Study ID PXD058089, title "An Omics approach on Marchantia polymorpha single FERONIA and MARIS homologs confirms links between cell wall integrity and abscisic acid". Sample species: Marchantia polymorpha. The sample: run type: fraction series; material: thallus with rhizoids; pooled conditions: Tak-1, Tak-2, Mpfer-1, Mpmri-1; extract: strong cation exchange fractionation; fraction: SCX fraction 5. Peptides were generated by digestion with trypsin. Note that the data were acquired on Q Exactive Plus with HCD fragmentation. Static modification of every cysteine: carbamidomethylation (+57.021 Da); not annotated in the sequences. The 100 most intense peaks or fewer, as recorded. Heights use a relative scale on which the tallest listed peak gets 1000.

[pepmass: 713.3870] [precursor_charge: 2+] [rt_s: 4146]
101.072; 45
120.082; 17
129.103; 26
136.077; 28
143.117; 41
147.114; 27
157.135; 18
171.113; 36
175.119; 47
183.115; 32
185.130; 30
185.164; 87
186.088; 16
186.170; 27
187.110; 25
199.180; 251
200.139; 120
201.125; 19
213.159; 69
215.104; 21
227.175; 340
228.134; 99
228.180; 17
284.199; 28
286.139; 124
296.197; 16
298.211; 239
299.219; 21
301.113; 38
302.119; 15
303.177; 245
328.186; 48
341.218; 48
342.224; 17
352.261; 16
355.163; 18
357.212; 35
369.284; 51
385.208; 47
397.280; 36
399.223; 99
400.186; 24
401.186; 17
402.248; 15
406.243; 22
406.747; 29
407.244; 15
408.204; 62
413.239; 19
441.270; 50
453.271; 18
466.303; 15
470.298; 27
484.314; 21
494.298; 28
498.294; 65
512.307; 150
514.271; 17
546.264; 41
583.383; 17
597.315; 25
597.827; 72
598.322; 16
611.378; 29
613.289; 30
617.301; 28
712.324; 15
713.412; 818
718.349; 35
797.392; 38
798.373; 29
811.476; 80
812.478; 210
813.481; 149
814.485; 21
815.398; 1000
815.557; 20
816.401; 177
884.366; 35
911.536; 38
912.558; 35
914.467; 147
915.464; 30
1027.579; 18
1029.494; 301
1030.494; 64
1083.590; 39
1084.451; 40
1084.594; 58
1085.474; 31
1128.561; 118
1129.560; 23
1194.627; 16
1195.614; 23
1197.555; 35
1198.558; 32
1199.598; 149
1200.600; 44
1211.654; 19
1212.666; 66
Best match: LLAVDVPTAGADQR (confident)
Calculated monoisotopic mass: 1424.7623 Da
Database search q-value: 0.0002
From protein: Uncharacterized protein (AXG93_4009s1260, A0A176W413)
Measured neutral mass: 1424.759 Da
Marked peaks: 143.12 internal-AV-CO | 171.11 internal-AV | 175.12 y1 | 199.18 a2 | 215.10 internal-VD | 227.18 b2 | 228.18 b2 M+1 | 284.20 internal-LAV | 286.14 internal-AVD | 298.21 b3 | 303.18 y2 | 369.28 a4 | 385.21 internal-AVDV | 397.28 b4 | 399.22 internal-LAVD | 408.20 y8 2+ | 484.31 a5 | 494.30 b5-H2O | 512.31 b5 | 546.26 y5 | 583.38 a6 | 611.38 b6 | 617.30 y6 | 718.35 y7 | 797.39 y8-H2O | 798.37 y8-NH3 | 815.40 y8 | 816.40 y8 M+1 | 914.47 y9 | 915.46 y9 M+1 | 1029.49 y10 | 1030.49 y10 M+1 | 1128.56 y11 | 1129.56 y11 M+1 | 1199.60 y12 | 1200.60 y12 M+1